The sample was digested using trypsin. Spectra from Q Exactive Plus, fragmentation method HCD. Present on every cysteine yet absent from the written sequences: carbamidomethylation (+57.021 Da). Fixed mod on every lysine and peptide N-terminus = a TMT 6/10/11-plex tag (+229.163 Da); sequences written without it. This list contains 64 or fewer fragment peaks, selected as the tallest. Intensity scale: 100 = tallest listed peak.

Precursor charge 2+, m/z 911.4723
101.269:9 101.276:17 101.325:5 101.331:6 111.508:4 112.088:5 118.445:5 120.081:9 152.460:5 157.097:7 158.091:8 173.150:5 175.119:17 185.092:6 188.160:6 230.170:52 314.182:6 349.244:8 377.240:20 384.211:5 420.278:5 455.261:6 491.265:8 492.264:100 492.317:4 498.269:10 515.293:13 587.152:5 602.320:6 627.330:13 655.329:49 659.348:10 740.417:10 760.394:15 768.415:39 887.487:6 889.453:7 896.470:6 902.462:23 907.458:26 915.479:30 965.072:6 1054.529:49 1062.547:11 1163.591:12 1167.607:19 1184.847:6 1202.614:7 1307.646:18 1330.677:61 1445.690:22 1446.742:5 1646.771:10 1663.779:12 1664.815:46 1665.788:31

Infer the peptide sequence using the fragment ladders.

Taking the precursor at m/z 911.4723 with its charge of 2+, we get a neutral mass of 1820.930 Da.

Starting from water plus a proton (19.018), the y series reads from the C-terminus:
y1 175.119: +156.101 = R
y 515.293: +340.174 = an unresolved gap
y 602.320: +87.027 = S
y 659.348: +57.028 = G
y 760.394: +101.046 = T
y 907.458: +147.064 = F
y 1054.529: +147.071 = F
y 1167.607: +113.078 = L/I
y 1330.677: +163.070 = Y
y 1445.690: +115.013 = D
From the end of the y ladder to the whole peptide (MH+): 376.25 = F with the terminal +229.16

b series | from N-terminus | start H+ (1.007):
b1 377.240: +376.233 = F with the terminal +229.16
b2 492.264: +115.024 = D
b3 655.329: +163.065 = Y
b4 768.415: +113.086 = L/I
b5 915.479: +147.064 = F
b6 1062.547: +147.068 = F
b7 1163.591: +101.044 = T
b9 1307.646: +144.055 = possibly G + S (order not shown)

These singly charged ions give only part of the sequence: FDYLFFTGS[340.174]R. Read L as L or I.

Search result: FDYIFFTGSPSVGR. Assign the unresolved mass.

PSVG accounts for the 340.174 gap (calc. 340.175).
The peptide's calculated mass is 1820.930 Da.

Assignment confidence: 99%
Fragment ions: b2 at 492.264, y12 at 1330.677, tag ion at 230.170, y10 at 1054.529, b3 at 655.329, b4 at 768.415, b5 at 915.479, y9 at 907.458, prec-H2O^2 at 902.462, y13 at 1445.690, b1 at 377.240, y11 at 1167.607, b9 at 1307.646, y1 at 175.119, y8 at 760.394, y5 at 515.293, a3 at 627.330, b7 at 1163.591, b6 at 1062.547, y5-NH3 at 498.269, a4 at 740.417, y7 at 659.348, imm F at 120.081, a1 at 349.244, y1-NH3 at 158.091, y9-H2O at 889.453, int. VG at 157.097, b8-H2O at 1202.614, a5 at 887.487, y6 at 602.320, y3-NH3 at 314.182, int. SP at 185.092, imm R-NH3 at 112.088